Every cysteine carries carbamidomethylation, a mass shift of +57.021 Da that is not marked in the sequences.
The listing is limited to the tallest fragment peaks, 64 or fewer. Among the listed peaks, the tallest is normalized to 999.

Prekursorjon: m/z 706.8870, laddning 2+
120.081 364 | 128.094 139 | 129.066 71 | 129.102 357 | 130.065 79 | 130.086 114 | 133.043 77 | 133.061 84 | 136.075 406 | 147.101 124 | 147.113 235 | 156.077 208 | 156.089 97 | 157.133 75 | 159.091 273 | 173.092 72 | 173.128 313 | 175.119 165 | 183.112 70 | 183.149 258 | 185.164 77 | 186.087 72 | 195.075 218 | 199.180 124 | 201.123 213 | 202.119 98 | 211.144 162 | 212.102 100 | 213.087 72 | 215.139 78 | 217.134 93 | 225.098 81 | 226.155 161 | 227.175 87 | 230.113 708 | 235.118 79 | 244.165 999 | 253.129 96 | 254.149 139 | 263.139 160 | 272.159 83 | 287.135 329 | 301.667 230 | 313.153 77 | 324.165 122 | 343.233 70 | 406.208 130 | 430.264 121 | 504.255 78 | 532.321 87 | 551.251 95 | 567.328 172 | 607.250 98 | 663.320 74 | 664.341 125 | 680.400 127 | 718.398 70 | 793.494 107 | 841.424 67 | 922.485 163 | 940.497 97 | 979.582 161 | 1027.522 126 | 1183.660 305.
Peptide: TQGFWLIHSVPK, secure
Modified residues: none
Molecular formula: C68H101N17O16
Monoisotopic mass: 1411.7612 Da
Matched intensity: 51%
Bond coverage: 10 of 11
Organism: Mus musculus
Neutral mass: 1411.759 Da
Order taken from the database: T1-Q2
Labelled peaks: 244.165 y2, 230.113 b2, 120.081 immonium F, 129.102 y1-18, 287.135 b3, 1183.660 y10, 159.091 immonium W, 147.113 y1, 567.328 y5, 226.155 y2-18, 979.582 y8, 680.400 y6, 199.180 int(LI-28), 324.165 int(HSV), 430.264 y4, 130.086 y1-17, 793.494 y7, 212.102 b2-18, 202.119 a2, 227.175 int(LI), 225.098 int(HS), 213.087 b2-17, 186.087 int(QG), 343.233 y3

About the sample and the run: Sample: Mus musculus. The study compares the proteome of small extracellular vesicles isolated from orthotopic prostate tumours in nude mice with those from normal prostate tissue, to find metabolic changes linked to prostate cancer. Tumours came from implanted luciferase-labelled prostate cancer cells, and tissues were harvested after four weeks. The sample: material: prostate tissue small extracellular vesicles; extract: ultracentrifugation with iodixanol density cushion. enzyme=trypsin. The instrument was Q Exactive HF, and the fragmentation method was HCD.